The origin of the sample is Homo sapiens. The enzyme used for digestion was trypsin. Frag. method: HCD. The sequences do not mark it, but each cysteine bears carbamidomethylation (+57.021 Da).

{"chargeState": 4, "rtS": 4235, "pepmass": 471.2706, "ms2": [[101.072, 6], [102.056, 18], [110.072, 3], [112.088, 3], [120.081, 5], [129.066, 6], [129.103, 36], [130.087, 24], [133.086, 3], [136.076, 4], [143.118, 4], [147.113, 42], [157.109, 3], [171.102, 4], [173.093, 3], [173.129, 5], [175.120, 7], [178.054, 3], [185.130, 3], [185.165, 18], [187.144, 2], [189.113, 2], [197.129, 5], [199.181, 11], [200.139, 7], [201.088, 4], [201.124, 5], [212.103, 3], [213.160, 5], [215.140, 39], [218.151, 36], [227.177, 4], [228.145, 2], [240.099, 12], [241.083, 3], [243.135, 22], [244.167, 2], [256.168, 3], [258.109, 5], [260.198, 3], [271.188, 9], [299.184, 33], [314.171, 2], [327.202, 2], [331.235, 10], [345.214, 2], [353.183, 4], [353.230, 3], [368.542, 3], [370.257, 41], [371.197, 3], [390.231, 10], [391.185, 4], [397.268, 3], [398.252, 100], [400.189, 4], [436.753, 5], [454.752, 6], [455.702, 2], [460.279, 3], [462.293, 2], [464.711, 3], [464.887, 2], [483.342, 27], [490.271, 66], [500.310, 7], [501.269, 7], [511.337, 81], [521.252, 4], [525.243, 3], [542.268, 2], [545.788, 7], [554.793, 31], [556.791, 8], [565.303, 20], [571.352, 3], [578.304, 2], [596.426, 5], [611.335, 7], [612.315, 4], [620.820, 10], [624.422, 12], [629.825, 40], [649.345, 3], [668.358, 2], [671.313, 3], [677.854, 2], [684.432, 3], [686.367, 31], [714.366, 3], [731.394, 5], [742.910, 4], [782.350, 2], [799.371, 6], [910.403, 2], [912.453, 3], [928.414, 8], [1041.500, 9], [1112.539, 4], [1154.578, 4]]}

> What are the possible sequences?
RAAVLLEQERQQEIAK (prob. 0.99)

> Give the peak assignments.
b4 398.25, b5 511.34, y1 147.11, a4 370.26, y10 2+ 629.83, int. LE-CO 215.14, y2 218.15, y1-H2O 129.10, b3 299.18, y11 2+ 686.37, a5 483.34, y1-NH3 130.09, int. LE 243.14, y9 2+ 565.30, imm(E) 102.06, int. VL-CO 185.17, b6 624.42, int. EQ-H2O 240.10, int. LL-CO 199.18, y10-H2O 2+ 620.82, y3 331.24, a3 271.19, y9-NH3 2+ 556.79, y2-H2O 200.14, y8 2+ 501.27, imm(Q) 101.07, a6 596.43, int. VL 213.16, y2-NH3 201.12, int. EQ 258.11, y7 2+ 436.75, int. LEQ-H2O 353.18, y12 2+ 742.91, int. LL 227.18, y4 460.28, int. LEQ 371.20, imm(R-NH3) 112.09, int. IA 185.13, int. QERQ 542.27, int. EIA 314.17, y11-NH3 2+ 677.85, b2 228.15

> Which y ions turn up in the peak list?
y1, y2, y3, y4, y7, y8, y9, y10, y11 and y12.

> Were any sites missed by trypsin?
2, on the C-terminal side of R1 and R10.

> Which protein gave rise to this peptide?
Splicing factor 3B subunit 2 (SF3B2, Q13435), residues 183 to 198.

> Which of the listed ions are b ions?
b2, b3, b4, b5 and b6.